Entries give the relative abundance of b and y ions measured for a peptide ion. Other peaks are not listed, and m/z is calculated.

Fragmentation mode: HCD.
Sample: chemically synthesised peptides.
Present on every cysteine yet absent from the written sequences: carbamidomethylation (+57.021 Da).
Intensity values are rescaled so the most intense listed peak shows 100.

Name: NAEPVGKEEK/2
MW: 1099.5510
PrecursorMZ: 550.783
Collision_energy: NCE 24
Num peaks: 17
147.113 7 y1
186.087 41 b2
276.155 8 y2
315.130 37 b3
393.721 8 y7(2+)
405.198 1 y3
458.243 11 y8(2+)
493.761 7 y9(2+)
511.251 1 b5
590.314 4 y5
689.383 2 y6
696.367 1 b7
786.436 100 y7
825.410 9 b8
915.478 15 y8
954.453 3 b9
986.515 1 y9

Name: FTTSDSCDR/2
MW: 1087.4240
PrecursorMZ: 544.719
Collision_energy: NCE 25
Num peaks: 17
175.119 6 y1
249.123 43 b2
290.146 1 y2
350.171 1 b3
370.137 1 y6(2+)
420.661 16 y7(2+)
437.203 1 b4
450.177 3 y3
471.185 7 y8(2+)
537.209 15 y4
552.230 2 b5
639.262 1 b6
652.236 19 y5
739.268 35 y6
840.315 100 y7
914.320 1 b8
941.363 16 y8

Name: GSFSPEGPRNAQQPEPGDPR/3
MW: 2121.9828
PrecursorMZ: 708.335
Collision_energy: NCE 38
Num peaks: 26
145.061 2 b2
175.119 9 y1
271.140 1 y5(2+)
272.172 100 y2
292.129 1 b3
379.161 2 b4
384.188 1 y7(2+)
444.220 1 y4
448.217 1 y8(2+)
541.273 5 y5
550.760 1 b11(2+)
670.315 1 y6
731.363 1 y13(2+)
759.874 1 y14(2+)
767.368 5 y7
824.395 1 y15(2+)
872.922 1 y16(2+)
895.427 1 y8
915.432 1 b9
916.438 1 y17(2+)
1023.485 1 y9
1029.475 1 b10
1094.522 1 y10
1100.512 1 b11
1228.571 1 b12
1356.629 1 b13

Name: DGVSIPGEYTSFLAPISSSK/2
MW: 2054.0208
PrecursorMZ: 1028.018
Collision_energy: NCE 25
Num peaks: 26
173.056 1 b2
234.145 1 y2
272.124 11 b3
321.177 2 y3
359.156 16 b4
408.209 5 y4
472.240 8 b5
569.293 1 b6
618.346 26 y6
689.383 12 y7
755.357 2 b8
792.401 100 y15(2+)
802.467 6 y8
848.943 9 y16(2+)
892.459 1 y17(2+)
949.535 4 y9
1036.567 6 y10
1137.615 7 y11
1300.678 8 y12
1366.652 1 b13
1429.721 2 y13
1437.690 3 b14
1486.742 5 y14
1583.795 98 y15
1696.879 1 y16
1783.911 1 y17

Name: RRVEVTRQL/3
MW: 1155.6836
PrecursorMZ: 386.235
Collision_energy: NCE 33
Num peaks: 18
132.102 19 y1
157.108 29 b2(2+)
206.643 3 b3(2+)
260.160 6 y2
271.164 65 b4(2+)
313.210 3 b2
320.698 17 b5(2+)
371.222 38 b6(2+)
416.262 18 y3
449.272 47 b7(2+)
500.799 6 y8(2+)
517.309 100 y4
541.320 3 b4
616.378 52 y5
640.389 3 b5
741.437 4 b6
745.420 15 y6
844.489 14 y7

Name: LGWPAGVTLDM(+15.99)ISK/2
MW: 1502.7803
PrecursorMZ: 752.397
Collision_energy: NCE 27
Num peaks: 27
147.113 1 y1
171.113 1 b2
234.145 3 y2
347.229 1 y3
357.192 14 b3
454.245 4 b4
494.264 3 y4
525.282 3 b5
525.779 1 y10(2+)
574.305 100 y11(2+)
582.303 2 b6
609.291 4 y5
667.345 19 y12(2+)
681.372 3 b7
695.855 1 y13(2+)
722.375 3 y6
782.420 1 b8
823.423 17 y7
895.504 1 b9
922.491 4 y8
979.513 16 y9
1050.550 10 y10
1147.603 47 y11
1157.566 1 b11
1270.650 1 b12
1333.682 1 y12
1390.703 1 y13

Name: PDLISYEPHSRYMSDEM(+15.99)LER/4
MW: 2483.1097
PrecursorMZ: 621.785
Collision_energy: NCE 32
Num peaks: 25
175.119 20 y1
213.087 74 b2
304.162 3 y2
326.171 44 b3
417.246 9 y3
439.255 6 b4
523.898 9 y12(3+)
526.287 7 b5
556.249 42 y13(3+)
564.281 4 y4
640.953 3 b16(3+)
648.323 2 b11(2+)
682.628 17 y16(3+)
693.324 11 y5
716.813 23 y11(2+)
720.323 13 y17(3+)
785.343 21 y12(2+)
795.375 6 b13(2+)
796.360 7 y19(3+)
818.393 8 b7
833.869 100 y13(2+)
898.391 12 y14(2+)
979.922 15 y15(2+)
1023.438 57 y16(2+)
1079.980 6 y17(2+)

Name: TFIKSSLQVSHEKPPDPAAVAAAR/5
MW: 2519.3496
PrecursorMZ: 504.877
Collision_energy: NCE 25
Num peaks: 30
159.100 1 y3(2+)
175.119 5 y1
194.619 9 y4(2+)
244.153 5 y5(2+)
246.156 15 y2
249.123 7 b2
317.193 43 y3
362.207 1 b3
363.716 2 y8(2+)
388.230 67 y4
389.229 10 b7(2+)
477.256 2 y14(3+)
487.299 8 y5
506.267 2 y15(3+)
518.283 2 y11(2+)
539.290 2 y16(3+)
558.336 10 y6
581.976 2 y17(3+)
598.984 10 b16(3+)
614.838 2 b11(2+)
631.335 4 b17(3+)
655.014 17 b18(3+)
677.692 3 y20(3+)
678.693 100 b19(3+)
679.359 62 b12(2+)
711.716 32 b20(3+)
726.426 5 y8
735.395 5 b21(3+)
897.973 4 b16(2+)
1017.536 1 b19(2+)

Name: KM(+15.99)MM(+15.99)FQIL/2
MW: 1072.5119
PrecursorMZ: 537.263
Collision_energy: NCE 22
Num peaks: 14
132.102 25 y1
245.186 35 y2
276.138 3 b2
277.610 1 b4(2+)
351.145 3 b5(2+)
373.245 2 y3
407.178 4 b3
415.174 84 b6(2+)
471.716 26 b7(2+)
554.214 6 b4
667.348 1 y5
701.282 12 b5
829.341 100 b6
942.425 43 b7

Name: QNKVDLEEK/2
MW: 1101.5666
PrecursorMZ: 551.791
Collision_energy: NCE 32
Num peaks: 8
147.113 100 y1
276.155 56 y2
405.198 30 y3
518.282 52 y4
633.309 56 y5
732.377 58 y6
860.472 36 y7
956.468 23 b8